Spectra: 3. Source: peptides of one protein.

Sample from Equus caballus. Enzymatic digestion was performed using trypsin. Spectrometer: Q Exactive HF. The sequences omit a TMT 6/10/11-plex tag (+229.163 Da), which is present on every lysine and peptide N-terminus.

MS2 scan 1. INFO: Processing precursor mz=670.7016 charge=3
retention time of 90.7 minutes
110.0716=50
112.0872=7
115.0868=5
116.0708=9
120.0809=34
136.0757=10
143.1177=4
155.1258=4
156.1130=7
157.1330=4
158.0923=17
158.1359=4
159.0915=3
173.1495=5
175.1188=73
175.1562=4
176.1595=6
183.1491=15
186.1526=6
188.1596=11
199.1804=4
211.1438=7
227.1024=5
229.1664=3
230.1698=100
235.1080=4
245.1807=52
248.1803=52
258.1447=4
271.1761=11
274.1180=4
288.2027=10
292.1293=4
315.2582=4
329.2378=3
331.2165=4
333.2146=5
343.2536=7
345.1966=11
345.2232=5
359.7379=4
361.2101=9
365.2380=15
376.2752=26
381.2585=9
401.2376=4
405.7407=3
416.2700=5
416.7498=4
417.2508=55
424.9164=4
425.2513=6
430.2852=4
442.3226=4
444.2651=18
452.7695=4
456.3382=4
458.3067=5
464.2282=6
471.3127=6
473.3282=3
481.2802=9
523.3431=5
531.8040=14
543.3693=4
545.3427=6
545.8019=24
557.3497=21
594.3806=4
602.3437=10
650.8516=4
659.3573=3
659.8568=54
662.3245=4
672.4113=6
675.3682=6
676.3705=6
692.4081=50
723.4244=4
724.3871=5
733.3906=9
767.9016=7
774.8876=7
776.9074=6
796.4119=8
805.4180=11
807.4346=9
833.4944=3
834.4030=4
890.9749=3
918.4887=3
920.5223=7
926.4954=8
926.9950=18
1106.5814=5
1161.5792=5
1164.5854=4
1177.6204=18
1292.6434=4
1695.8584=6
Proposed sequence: MKDAGELDFSGLLR
ID confidence: secure, 99%
Ions assigned:
112.0872 → imm(R-NH3)
120.0809 → imm(F)
158.0923 → y1-NH3
175.1188 → y1
230.1698 → cleaved tag
235.1080 → internal-FS
258.1447 → internal-SGL
271.1761 → y2-NH3
274.1180 → internal-FSG-H2O
288.2027 → y2
292.1293 → internal-FSG
333.2146 → a1
359.7379 → b2^2
361.2101 → b1
417.2508 → b3^2
452.7695 → b4^2
458.3067 → y4
481.2802 → b5^2
545.3427 → y5
545.8019 → b6^2
602.3437 → b7^2
650.8516 → b8-H2O^2
659.8568 → b8^2
692.4081 → y6
724.3871 → b9-H2O^2
733.3906 → b9^2
767.9016 → b10-H2O^2
776.9074 → b10^2
796.4119 → b11-H2O^2
805.4180 → b11^2
807.4346 → y7
833.4944 → b3
920.5223 → y8
1106.5814 → y10
1177.6204 → y11
1292.6434 → y12

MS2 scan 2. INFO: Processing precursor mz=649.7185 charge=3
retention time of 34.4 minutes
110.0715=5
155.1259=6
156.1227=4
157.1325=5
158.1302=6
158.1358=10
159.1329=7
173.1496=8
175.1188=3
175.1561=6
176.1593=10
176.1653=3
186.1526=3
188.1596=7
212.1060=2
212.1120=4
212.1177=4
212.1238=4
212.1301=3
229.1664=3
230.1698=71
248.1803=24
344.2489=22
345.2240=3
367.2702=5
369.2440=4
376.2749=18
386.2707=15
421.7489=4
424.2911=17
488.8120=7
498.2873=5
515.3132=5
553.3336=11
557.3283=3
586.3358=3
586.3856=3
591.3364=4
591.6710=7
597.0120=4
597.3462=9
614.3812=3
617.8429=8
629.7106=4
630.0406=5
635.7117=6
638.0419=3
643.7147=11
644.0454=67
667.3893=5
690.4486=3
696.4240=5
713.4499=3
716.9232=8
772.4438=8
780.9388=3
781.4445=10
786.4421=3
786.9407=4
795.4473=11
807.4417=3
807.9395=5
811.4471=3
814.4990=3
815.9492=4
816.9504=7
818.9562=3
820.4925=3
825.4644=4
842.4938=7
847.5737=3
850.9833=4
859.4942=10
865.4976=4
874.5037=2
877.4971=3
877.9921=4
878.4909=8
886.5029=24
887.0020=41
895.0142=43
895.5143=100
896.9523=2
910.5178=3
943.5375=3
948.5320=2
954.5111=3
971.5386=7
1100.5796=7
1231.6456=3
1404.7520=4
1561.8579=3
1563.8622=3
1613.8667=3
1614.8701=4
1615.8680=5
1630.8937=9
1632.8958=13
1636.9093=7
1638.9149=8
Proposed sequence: REVVEEENKK
ID confidence: secure, 99%
Ions assigned:
230.1698 → cleaved tag
367.2702 → y2^2
376.2749 → y1
386.2707 → b1
421.7489 → b5^2
424.2911 → y3^2
488.8120 → y4^2
498.2873 → b2-NH3
515.3132 → b2
553.3336 → y5^2
586.3856 → a3
614.3812 → b3
643.7147 → p-H2O^3
644.0454 → p-NH3^3
667.3893 → y7^2
696.4240 → b4-NH3
713.4499 → b4
716.9232 → y8^2
772.4438 → y9-H2O^2
781.4445 → y9^2
786.4421 → b9^2
786.9407 → b9^2 iso1
814.4990 → a5
825.4644 → b5-NH3
842.4938 → b5
847.5737 → y3
943.5375 → a6
954.5111 → b6-NH3
971.5386 → b6
1100.5796 → b7

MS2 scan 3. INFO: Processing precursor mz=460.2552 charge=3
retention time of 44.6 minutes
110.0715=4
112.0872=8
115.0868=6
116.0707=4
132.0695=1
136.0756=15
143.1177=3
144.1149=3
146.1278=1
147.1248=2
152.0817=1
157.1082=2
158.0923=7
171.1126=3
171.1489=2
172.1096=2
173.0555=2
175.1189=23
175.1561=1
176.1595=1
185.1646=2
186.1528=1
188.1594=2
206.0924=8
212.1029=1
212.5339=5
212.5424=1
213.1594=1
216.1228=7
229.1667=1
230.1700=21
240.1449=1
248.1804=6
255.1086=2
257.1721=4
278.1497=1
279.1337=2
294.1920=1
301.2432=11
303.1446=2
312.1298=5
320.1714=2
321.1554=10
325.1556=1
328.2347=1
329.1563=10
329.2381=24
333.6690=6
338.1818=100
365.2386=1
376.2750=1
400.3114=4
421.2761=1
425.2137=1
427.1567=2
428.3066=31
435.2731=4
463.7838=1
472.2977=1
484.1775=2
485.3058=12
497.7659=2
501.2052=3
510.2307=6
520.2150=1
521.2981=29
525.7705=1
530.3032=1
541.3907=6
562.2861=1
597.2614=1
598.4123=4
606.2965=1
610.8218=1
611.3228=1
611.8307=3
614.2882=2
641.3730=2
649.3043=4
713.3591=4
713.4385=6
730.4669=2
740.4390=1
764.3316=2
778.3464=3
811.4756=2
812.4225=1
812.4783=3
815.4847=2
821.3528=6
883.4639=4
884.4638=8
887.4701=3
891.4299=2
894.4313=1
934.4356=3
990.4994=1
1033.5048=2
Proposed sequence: VVLGDRGDYR
ID confidence: secure, 99%
Ions assigned:
112.0872 → imm(R-NH3)
136.0756 → imm(Y)
143.1177 → internal-LG-CO
157.1082 → y1-H2O
158.0923 → y1-NH3
171.1126 → internal-LG
173.0555 → internal-GD
175.1189 → y1
185.1646 → internal-VL-CO
213.1594 → internal-VL
230.1700 → cleaved tag
301.2432 → a1
320.1714 → y2-H2O
321.1554 → y2-NH3
325.1556 → y5-NH3^2
329.1563 → internal-GDR
329.2381 → b1
333.6690 → y5^2
338.1818 → y2
400.3114 → a2
428.3066 → b2
435.2731 → b6^2
463.7838 → b7^2
510.2307 → y4
521.2981 → b8^2
525.7705 → y9^2
541.3907 → b3
598.4123 → b4
649.3043 → y5-NH3
713.4385 → b5
764.3316 → y6-NH3
821.3528 → y7-NH3
934.4356 → y8-NH3
1033.5048 → y9-NH3

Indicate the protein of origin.
Myosin-binding protein C, fast-type (MYBPC2, A0A3Q2KR66).

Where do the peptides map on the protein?
VVLGDRGDYR (195-204), MKDAGELDFSGLLR (245-258), REVVEEENKK (260-269).

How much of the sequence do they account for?
The covered part amounts to 34 of 1210 residues (3%).